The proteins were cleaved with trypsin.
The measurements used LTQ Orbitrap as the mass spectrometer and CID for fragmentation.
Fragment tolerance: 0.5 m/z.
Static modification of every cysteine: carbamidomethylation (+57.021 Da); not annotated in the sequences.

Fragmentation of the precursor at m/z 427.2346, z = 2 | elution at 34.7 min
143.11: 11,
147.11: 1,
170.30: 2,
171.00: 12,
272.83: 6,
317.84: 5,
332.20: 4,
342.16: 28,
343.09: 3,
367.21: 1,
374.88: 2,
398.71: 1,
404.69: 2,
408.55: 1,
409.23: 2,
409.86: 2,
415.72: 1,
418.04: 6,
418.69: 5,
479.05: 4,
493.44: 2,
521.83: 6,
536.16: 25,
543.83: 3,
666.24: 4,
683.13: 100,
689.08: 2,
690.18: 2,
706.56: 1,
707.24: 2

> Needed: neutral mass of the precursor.
Evaluating 2 × (m/z − 1.00728) gives 852.455 Da.

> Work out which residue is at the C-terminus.
It is lysine (K).

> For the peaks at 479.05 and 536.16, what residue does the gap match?
The match is glycine (G): gap 57.11, residue mass 57.02.

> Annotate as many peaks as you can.
y3+ +GQK (332.20) | y4+ +F (479.05) | y5+ +G (536.16) | y6+ +F (683.13) | y6++ (342.16) | b2+ +GI (171.00) | b3+ +F (317.84) | b4+ +G (374.88) | b7+ +FGQ (707.24) | y6-NH3+ (666.24) | b7-NH3+ (690.18) | a2+ (143.11) | prec-H2O++ (418.04)

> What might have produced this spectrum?
GIFGFGQK (confidence 0.99)

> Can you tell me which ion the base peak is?
It is y6+ at m/z 683.13: the last 6 residues (FGFGQK), charge 1+.

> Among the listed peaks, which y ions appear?
y3, y4, y5 and y6.

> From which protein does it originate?
RNA-binding protein KhpB (khpB, A0A2T5IIM1), residues 40 to 47.

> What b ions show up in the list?
b2, b3, b4 and b7.